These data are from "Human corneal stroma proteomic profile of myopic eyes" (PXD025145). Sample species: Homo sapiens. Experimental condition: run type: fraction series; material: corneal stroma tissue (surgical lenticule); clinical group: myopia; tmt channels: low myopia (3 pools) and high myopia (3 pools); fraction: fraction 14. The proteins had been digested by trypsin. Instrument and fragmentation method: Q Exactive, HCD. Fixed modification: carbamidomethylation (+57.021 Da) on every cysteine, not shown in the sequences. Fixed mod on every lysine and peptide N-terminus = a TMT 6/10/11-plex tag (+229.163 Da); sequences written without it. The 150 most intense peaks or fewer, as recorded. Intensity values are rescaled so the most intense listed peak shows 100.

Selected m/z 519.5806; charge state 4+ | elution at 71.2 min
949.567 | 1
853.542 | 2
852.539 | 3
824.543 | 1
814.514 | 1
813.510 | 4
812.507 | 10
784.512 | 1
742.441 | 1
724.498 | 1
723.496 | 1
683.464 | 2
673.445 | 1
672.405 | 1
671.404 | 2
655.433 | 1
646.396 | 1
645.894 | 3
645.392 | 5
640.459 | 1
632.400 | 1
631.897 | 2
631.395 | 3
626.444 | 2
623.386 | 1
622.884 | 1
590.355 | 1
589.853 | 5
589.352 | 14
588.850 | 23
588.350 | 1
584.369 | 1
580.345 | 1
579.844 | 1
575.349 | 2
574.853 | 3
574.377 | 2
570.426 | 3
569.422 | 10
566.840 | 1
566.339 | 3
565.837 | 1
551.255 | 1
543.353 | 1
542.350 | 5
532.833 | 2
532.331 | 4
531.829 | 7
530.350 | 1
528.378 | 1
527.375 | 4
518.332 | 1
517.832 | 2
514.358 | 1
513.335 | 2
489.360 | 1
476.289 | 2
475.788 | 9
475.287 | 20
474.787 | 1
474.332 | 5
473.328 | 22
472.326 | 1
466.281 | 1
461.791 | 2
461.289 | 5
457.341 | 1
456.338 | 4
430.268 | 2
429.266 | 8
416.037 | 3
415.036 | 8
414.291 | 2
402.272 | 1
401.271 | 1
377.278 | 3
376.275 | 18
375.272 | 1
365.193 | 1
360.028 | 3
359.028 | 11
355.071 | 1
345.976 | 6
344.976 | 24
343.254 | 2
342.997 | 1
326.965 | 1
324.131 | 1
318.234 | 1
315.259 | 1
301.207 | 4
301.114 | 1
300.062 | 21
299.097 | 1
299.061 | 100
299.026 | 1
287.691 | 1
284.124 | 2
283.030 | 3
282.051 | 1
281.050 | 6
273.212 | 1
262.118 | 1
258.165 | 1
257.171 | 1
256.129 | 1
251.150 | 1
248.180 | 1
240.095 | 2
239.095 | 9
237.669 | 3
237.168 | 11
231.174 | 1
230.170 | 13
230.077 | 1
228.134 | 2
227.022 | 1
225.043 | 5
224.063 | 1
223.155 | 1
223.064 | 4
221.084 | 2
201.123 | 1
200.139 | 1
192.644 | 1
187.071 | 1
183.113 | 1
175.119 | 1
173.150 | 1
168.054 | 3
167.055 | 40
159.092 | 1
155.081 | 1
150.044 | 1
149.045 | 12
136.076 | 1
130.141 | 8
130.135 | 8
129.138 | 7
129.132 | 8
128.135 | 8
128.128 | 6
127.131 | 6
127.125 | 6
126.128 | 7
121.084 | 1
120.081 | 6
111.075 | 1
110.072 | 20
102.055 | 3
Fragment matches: 376.275 (y(1)), 473.328 (y(2)), 237.168 (y(2)^2), 574.377 (y(3)), 287.691 (y(3)^2), 673.445 (y(4)), 301.207 (b(1)), 414.291 (b(2)), 527.375 (b(3)), 626.444 (b(4)), 683.464 (b(5)), 812.507 (b(6)), 949.567 (b(7)), 475.287 (b(7)^2), 531.829 (b(8)^2), 588.850 (b(9)^2), 645.392 (b(10)^2), 655.433 (y(4)-18), 466.281 (b(7)-18^2), 579.844 (b(9)-18^2), 273.212 (a(1)), 784.512 (a(6)), 324.131 (GEH internal), 365.193 (HLN internal), 102.055 (imm. E), 110.072 (imm. H), 230.170 (intact tag), 126.128 (tag reporter), 127.125 (tag reporter), 127.131 (tag reporter), 128.128 (tag reporter), 128.135 (tag reporter), 129.132 (tag reporter), 129.138 (tag reporter), 130.135 (tag reporter), 130.141 (tag reporter), 111.075 (imm. H M+1), 231.174 (intact tag M+1), 237.669 (y(2)^2 M+1), 377.278 (y(1) M+1), 474.332 (y(2) M+1), 475.788 (b(7)^2 M+1), 476.289 (b(7)^2 M+2), 528.378 (b(3) M+1), 532.331 (b(8)^2 M+1), 532.833 (b(8)^2 M+2), 580.345 (b(9)-18^2 M+1), 589.352 (b(9)^2 M+1), 589.853 (b(9)^2 M+2), 590.355 (b(9)^2 M+3), 645.894 (b(10)^2 M+1), 646.396 (b(10)^2 M+2), 813.510 (b(6) M+1), 814.514 (b(6) M+2)
Suggested sequence: ALLVGEHLNIIVTPK
How sure: confident, 99%
Calculated mass: 2074.2920 Da
Precursor mass error: +0.6 ppm
Intensity explained: 44%
From protein: Complement C5 (C5, P01031)
Residues: 475-489
Species: Homo sapiens
Residues whose order the peaks leave open: none